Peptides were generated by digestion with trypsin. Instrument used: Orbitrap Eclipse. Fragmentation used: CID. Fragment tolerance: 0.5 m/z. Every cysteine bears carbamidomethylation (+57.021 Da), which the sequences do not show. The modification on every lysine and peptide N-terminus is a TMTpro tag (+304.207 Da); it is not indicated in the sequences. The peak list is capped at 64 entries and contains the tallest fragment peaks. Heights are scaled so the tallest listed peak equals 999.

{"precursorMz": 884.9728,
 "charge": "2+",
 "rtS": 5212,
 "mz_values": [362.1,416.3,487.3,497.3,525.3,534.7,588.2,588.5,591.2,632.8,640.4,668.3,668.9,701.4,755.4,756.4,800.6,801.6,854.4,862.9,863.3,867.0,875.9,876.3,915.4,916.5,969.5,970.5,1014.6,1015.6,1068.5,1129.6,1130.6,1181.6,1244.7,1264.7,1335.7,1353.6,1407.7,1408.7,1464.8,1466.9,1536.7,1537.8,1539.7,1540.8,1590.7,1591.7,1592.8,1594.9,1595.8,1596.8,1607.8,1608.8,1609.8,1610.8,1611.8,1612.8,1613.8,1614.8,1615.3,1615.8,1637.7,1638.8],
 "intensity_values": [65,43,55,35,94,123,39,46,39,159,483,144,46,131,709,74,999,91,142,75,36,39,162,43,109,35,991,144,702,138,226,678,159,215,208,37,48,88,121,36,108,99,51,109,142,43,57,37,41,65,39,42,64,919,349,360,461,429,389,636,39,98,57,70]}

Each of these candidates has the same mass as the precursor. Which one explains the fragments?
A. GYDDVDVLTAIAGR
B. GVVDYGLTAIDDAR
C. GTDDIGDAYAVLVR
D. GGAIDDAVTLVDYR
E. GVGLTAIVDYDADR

A
Matching b and y ions: 22 for A, 4 for B, 4 for C, 4 for D and 7 for E.

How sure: 99%
Explained peaks: y4 416.3, y5 487.3, a2 497.3, b2 525.3, y6 588.5, b3 640.4, y7 701.4, b4 755.4, b4 isotope 756.4, y8 800.6, y8 isotope 801.6, b5 854.4, prec-H2O 2+ 875.9, y9 915.4, y9 isotope 916.5, b6 969.5, b6 isotope 970.5, y10 1014.6, y10 isotope 1015.6, b7 1068.5, y11 1129.6, y11 isotope 1130.6, b8 1181.6, y12 1244.7, b9-H2O 1264.7, b10-H2O 1335.7, b10 1353.6, y13 1407.7, y13 isotope 1408.7, b11 1466.9, b12 1537.8, b13 1594.9, b13 isotope 1595.8